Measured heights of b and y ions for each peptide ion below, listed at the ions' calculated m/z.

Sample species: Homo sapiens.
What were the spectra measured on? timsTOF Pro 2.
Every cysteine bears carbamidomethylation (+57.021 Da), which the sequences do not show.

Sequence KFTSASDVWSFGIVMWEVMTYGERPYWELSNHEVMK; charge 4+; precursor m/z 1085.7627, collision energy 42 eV
377.222, 61 "y3" / 713.854, 86 "b13²⁺" / 844.398, 39 "y7" / 937.946, 42 "y15²⁺"
1019.478, 40 "y16²⁺" / 1022.494, 63 "b9" / 1036.003, 44 "b18²⁺" / 1086.525, 100 "y9"
1135.522, 42 "y18²⁺" / 1185.056, 25 "y19²⁺" / 1249.578, 21 "y20²⁺" / 1342.617, 46 "y21²⁺"
1408.137, 19 "y22²⁺"

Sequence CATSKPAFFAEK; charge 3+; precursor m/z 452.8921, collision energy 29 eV
276.155, 44 "y2" / 333.123, 51 "b3" / 347.193, 100 "y3" / 494.261, 66 "y4"
641.329, 92 "y5" / 712.366, 44 "y6" / 809.419, 33 "y7"

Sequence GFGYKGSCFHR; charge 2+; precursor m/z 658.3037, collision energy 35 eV
205.097, 32 "b2" / 262.119, 14 "b3" / 312.178, 54 "y2" / 459.246, 39 "y3"
610.298, 100 "b6" / 619.277, 38 "y4" / 706.309, 51 "y5" / 763.330, 76 "y6"
891.425, 78 "y7" / 1054.489, 67 "y8" / 1111.510, 68 "y9" / 1141.488, 28 "b10"

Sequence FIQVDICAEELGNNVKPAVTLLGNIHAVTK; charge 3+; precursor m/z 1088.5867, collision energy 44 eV
389.218, 100 "b3" / 488.287, 57 "b4" / 555.325, 27 "y5" / 583.848, 32 "y11²⁺"
603.314, 72 "b5" / 716.398, 54 "b6" / 717.427, 40 "y14²⁺" / 876.428, 73 "b7"
947.466, 14 "b8" / 1030.105, 60 "y20²⁺" / 1049.536, 52 "b19²⁺" / 1065.641, 28 "y10"
1076.508, 16 "b9" / 1159.147, 74 "y22²⁺" / 1166.689, 78 "y11" / 1194.666, 12 "y23²⁺"
1205.551, 16 "b10" / 1265.758, 31 "y12" / 1274.681, 47 "y24²⁺" / 1318.635, 14 "b11"
1331.223, 56 "y25²⁺" / 1388.737, 78 "y26²⁺" / 1438.271, 14 "y27²⁺" / 1502.300, 12 "y28²⁺"

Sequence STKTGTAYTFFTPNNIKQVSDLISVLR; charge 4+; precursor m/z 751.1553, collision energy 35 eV
317.182, 8 "b3" / 387.271, 38 "y3" / 405.703, 34 "b8²⁺" / 456.227, 47 "b9²⁺"
474.303, 89 "y4" / 475.251, 8 "b5" / 529.761, 38 "b10²⁺" / 576.299, 18 "b6"
587.388, 58 "y5" / 629.380, 31 "y11²⁺" / 647.336, 9 "b7" / 653.819, 37 "b12²⁺"
700.472, 17 "y6" / 799.965, 17 "y14²⁺" / 810.399, 39 "b8" / 815.499, 16 "y7"
816.389, 50 "b15²⁺" / 848.491, 100 "y15²⁺" / 899.015, 8 "y16²⁺" / 902.531, 8 "y8"
911.447, 8 "b9" / 972.549, 39 "y17²⁺" / 1001.599, 8 "y9" / 1046.083, 26 "y18²⁺"
1058.515, 33 "b10" / 1129.658, 18 "y10" / 1151.571, 17 "b21²⁺" / 1257.753, 17 "y11"
1292.692, 8 "y23²⁺"

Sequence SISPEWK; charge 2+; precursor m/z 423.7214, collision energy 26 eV
201.123, 94 "b2" / 333.192, 92 "y2" / 462.235, 41 "y3" / 559.287, 95 "y4"
646.320, 100 "y5" / 759.404, 26 "y6"

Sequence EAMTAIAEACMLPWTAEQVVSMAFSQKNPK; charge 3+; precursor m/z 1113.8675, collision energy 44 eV
332.127, 73 "b3" / 433.175, 79 "b4" / 486.303, 90 "y4" / 504.212, 66 "b5"
569.290, 13 "y10²⁺" / 617.296, 100 "b6" / 688.333, 39 "b7" / 701.394, 13 "y6"
817.376, 30 "b8" / 832.427, 42 "y15²⁺" / 882.951, 56 "y16²⁺" / 888.413, 16 "b9"
1024.517, 81 "y18²⁺" / 1048.444, 14 "b10" / 1081.059, 14 "y19²⁺" / 1146.579, 17 "y20²⁺"
1179.484, 26 "b11" / 1226.595, 65 "y21²⁺" / 1236.641, 70 "y11" / 1262.113, 61 "y22²⁺"
1326.635, 29 "y23²⁺" / 1362.153, 68 "y24²⁺" / 1418.695, 77 "y25²⁺" / 1454.214, 38 "y26²⁺"
1570.258, 39 "y28²⁺"

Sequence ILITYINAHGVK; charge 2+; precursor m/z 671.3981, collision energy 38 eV
227.175, 54 "b2" / 440.262, 34 "y4" / 511.299, 100 "y5" / 625.342, 53 "y6"
738.426, 19 "y7" / 901.489, 59 "y8" / 1002.537, 46 "y9" / 1115.621, 54 "y10"
1228.705, 13 "y11"

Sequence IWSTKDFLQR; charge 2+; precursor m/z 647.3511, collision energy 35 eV
300.171, 66 "b2" / 303.178, 100 "y2" / 387.203, 26 "b3" / 416.262, 34 "y3"
488.250, 14 "b4" / 563.330, 27 "y4" / 678.357, 46 "y5" / 731.372, 36 "b6"
806.452, 26 "y6" / 907.500, 86 "y7" / 994.532, 85 "y8" / 1180.611, 15 "y9"

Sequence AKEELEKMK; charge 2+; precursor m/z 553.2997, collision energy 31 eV
329.182, 55 "b3" / 406.248, 63 "y3" / 458.225, 100 "b4" / 535.291, 18 "y4"
571.309, 37 "b5" / 648.375, 22 "y5" / 777.417, 47 "y6" / 906.460, 38 "y7"

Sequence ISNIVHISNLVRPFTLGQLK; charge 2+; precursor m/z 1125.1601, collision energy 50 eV
558.361, 76 "y5" / 659.409, 100 "y6" / 664.378, 80 "b6" / 777.462, 61 "b7"
864.494, 45 "b8" / 903.530, 20 "y8" / 1472.858, 92 "y13" / 1585.942, 41 "y14"

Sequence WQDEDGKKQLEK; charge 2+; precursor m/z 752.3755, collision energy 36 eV
315.145, 98 "b2" / 389.239, 93 "y3" / 430.172, 58 "b3" / 559.215, 26 "b4"
674.242, 100 "b5" / 773.488, 23 "y6" / 859.358, 30 "b7" / 945.536, 26 "y8"
1074.579, 86 "y9" / 1189.606, 93 "y10" / 1228.596, 51 "b10"

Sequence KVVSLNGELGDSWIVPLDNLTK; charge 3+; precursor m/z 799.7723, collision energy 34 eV
400.729, 40 "y7²⁺" / 450.263, 45 "y8²⁺" / 475.287, 28 "y4" / 527.355, 41 "b5"
556.801, 10 "b11²⁺" / 590.314, 8 "y5" / 600.317, 16 "b12²⁺" / 641.398, 46 "b6"
693.357, 43 "b13²⁺" / 698.420, 7 "b7" / 700.875, 29 "y12²⁺" / 749.899, 16 "b14²⁺"
800.451, 100 "y7" / 827.462, 48 "b8" / 899.520, 36 "y8" / 940.546, 32 "b9"
1012.604, 34 "y9" / 1085.573, 24 "y20²⁺" / 1112.595, 31 "b11" / 1198.683, 15 "y10"
1199.627, 8 "b12" / 1385.706, 14 "b13" / 1498.790, 14 "b14" / 1597.858, 9 "b15"

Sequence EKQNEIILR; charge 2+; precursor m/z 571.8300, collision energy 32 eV
258.145, 22 "b2" / 288.203, 38 "y2" / 386.203, 46 "b3" / 401.287, 46 "y3"
514.371, 51 "y4" / 629.289, 21 "b5" / 643.414, 56 "y5" / 757.457, 100 "y6"
885.515, 22 "y7" / 968.541, 33 "b8"